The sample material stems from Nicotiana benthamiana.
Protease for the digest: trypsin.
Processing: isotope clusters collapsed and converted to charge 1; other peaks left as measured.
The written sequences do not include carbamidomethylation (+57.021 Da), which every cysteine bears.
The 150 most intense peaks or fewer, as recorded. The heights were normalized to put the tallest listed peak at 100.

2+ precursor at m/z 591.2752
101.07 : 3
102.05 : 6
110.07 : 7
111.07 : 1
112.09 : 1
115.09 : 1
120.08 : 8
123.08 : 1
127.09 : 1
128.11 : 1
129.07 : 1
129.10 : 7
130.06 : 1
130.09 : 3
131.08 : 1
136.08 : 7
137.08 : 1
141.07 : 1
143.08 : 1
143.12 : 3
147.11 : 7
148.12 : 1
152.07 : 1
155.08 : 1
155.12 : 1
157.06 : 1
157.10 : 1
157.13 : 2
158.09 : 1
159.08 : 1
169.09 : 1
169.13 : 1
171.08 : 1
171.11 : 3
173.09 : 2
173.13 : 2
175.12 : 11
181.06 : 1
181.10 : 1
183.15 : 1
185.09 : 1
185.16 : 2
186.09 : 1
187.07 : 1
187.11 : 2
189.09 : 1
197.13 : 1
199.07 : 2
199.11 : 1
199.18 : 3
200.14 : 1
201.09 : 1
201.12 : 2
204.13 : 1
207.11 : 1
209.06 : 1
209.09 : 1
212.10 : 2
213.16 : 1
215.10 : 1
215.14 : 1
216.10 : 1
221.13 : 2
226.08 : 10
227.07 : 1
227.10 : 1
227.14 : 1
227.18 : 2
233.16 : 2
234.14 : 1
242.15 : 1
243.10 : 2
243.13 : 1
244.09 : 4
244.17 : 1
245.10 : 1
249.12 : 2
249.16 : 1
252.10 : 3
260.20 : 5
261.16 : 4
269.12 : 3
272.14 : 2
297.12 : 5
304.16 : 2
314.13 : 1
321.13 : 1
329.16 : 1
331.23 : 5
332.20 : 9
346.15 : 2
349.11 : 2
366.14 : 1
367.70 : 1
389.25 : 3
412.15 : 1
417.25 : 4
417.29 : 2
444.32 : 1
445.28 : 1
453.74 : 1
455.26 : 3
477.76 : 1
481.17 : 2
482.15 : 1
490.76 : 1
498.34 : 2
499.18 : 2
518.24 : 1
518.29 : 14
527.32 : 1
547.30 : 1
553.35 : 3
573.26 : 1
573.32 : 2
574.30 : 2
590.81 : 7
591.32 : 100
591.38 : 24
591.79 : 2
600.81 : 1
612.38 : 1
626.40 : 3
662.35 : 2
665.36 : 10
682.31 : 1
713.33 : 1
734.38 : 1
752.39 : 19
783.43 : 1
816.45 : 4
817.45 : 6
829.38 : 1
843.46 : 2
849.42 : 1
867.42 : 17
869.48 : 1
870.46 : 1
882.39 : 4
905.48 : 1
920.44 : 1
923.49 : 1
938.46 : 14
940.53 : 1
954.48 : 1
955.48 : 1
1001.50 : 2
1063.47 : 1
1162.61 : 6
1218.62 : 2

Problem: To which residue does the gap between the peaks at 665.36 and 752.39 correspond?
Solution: Measured gap 87.03 versus residue mass 87.03: a match to serine (S).

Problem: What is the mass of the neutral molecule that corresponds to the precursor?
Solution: Neutral mass = 2 × (m/z − 1.00728) = 1180.536 Da.

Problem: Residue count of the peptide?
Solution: It contains 10 residues.

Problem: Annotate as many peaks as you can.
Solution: [(102.05, "a1"), (112.09, "R-NH3 immonium"), (120.08, "F immonium"), (158.09, "y1-NH3"), (159.08, "internal AD-CO"), (175.12, "y1"), (186.09, "internal NA"), (187.07, "internal AD"), (197.13, "internal TL-H2O"), (215.14, "internal TL"), (216.10, "a2"), (221.13, "internal FT-CO"), (226.08, "b2-H2O"), (227.07, "b2-NH3"), (243.13, "internal LE"), (244.09, "b2"), (245.10, "b2 13C"), (249.12, "internal FT"), (297.12, "b3-H2O"), (304.16, "y2"), (367.70, "y6-H2O^2"), (412.15, "b4-H2O"), (417.25, "y3"), (499.18, "b5-H2O"), (518.24, "y9-NH3^2"), (518.29, "y4"), (665.36, "y5"), (734.38, "y6-H2O"), (752.39, "y6"), (849.42, "y7-H2O"), (867.42, "y7"), (920.44, "y8-H2O"), (938.46, "y8")]

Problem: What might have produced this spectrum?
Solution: ENADSFTLER, 99%

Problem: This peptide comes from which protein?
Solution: Glutamic acid-rich protein-like isoform X1 (LOC104226847, A0A1U7WRC0, Nicotiana sylvestris), residues 30 to 39; the same sequence is also encoded elsewhere (other genes: 2).

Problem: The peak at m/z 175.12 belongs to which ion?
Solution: The annotation at m/z 175.12 is y1, which stands for the last residue (R), charge 1+.

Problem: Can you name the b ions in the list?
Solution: b2.